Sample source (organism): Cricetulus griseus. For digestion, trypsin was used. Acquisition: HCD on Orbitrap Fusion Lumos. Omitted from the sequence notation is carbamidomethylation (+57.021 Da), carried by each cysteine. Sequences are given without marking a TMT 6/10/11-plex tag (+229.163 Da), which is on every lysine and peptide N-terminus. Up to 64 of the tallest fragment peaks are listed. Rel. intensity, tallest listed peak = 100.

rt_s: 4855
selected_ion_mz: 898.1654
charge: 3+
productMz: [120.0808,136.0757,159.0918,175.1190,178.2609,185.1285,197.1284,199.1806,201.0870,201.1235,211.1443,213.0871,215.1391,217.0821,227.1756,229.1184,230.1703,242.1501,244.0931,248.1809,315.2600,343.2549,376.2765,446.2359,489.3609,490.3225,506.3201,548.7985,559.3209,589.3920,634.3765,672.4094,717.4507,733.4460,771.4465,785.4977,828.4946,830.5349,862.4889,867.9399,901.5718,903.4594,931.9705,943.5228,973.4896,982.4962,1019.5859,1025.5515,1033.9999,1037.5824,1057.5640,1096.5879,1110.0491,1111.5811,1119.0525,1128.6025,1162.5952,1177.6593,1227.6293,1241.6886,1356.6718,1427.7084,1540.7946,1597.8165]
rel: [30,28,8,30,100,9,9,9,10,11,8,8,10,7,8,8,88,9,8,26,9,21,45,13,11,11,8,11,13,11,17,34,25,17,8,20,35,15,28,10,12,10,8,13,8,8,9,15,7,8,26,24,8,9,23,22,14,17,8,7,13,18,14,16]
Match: LFVQLAGEDAEISAFELQTILR
Assignment confidence: fairly confident, 90%
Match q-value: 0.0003
Fragment assignments:
120.0808: immonium F
175.1190: y1
230.1703: tag ion
315.2600: a1
343.2549: b1
490.3225: b2
589.3920: b3
717.4507: b4
830.5349: b5
901.5718: b6
931.9705: y17++
1019.5859: y8
1177.6593: y10